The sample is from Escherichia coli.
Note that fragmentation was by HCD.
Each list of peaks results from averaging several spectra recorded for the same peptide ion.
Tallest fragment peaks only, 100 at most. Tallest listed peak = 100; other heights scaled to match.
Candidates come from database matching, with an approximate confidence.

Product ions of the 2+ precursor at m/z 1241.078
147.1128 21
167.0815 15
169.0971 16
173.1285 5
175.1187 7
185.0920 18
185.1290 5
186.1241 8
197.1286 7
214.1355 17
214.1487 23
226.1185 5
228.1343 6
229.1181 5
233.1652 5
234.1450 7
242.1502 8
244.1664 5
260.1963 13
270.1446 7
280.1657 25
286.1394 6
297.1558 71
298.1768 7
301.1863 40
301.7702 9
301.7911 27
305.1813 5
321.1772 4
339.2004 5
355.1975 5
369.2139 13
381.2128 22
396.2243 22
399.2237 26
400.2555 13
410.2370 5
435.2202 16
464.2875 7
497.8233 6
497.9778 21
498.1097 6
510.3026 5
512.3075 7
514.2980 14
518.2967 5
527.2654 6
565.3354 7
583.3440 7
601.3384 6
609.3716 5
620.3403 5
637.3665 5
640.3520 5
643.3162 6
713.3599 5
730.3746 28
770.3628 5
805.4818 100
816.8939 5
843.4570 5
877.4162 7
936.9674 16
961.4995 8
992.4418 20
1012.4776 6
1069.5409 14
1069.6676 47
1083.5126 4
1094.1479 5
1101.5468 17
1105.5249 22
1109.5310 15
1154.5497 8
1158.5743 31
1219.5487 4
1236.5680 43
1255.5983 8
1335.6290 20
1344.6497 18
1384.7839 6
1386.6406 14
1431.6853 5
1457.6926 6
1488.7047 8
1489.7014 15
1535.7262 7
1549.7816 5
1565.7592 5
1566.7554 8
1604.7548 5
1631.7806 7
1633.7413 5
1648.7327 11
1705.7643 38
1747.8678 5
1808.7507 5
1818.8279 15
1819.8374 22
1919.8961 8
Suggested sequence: LAPSLT(ph)LGC(cam)GSWGGNSISENVGPK [low, 60%]; alternatively LAPS(ph)LTLGC(cam)GSWGGNSISENVGPK [very low, 35%]
Fragment annotation, assuming the first:
147.1128 y1
185.1290 b2
244.1664 y2
280.1657 int. PSL-H2O
298.1768 int. PSL
301.1863 y3
369.2139 b4
400.2555 y4
464.2875 b5-H2O
514.2980 y5
565.3354 b6-H3PO4
730.3746 y7
843.4570 y8
1101.5468 y11
1158.5743 y12
1344.6497 y13
1431.6853 y14
1488.7047 y15
1648.7327 y16
1705.7643 y17
1818.8279 y18
1819.8374 y18 isotope